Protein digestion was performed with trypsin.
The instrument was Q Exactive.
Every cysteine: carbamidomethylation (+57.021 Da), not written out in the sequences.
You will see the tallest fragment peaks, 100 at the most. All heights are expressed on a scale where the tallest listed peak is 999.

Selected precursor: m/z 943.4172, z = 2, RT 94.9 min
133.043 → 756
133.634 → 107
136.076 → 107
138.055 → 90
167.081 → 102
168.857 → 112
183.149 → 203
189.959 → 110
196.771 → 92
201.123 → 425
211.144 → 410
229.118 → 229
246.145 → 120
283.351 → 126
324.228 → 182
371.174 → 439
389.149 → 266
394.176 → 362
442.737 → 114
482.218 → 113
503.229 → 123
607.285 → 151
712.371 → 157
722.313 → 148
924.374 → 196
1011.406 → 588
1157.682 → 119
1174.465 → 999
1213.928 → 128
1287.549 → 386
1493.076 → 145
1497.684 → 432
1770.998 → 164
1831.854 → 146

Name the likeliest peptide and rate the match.
DICPLLYSSDDNVCSK
P(correct): 99%

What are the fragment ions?
  133.04 imm. C(cam)
  136.08 imm. Y
  183.15 int PL-CO
  201.12 a2
  211.14 int PL
  229.12 b2
  324.23 int PLL
  371.17 int ICP
  389.15 b3
  394.18 y3
  607.29 y5
  712.37 b6
  722.31 y6
  924.37 y8
  1011.41 y9
  1174.47 y10
  1287.55 y11
  1497.68 y13

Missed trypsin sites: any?
The peptide contains none.

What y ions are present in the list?
y3, y5, y6, y8, y9, y10, y11 and y13.

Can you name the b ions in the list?
b2, b3 and b6.

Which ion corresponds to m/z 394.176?
m/z 394.176 corresponds to y3, i.e. the last 3 residues (CSK), charge 1+.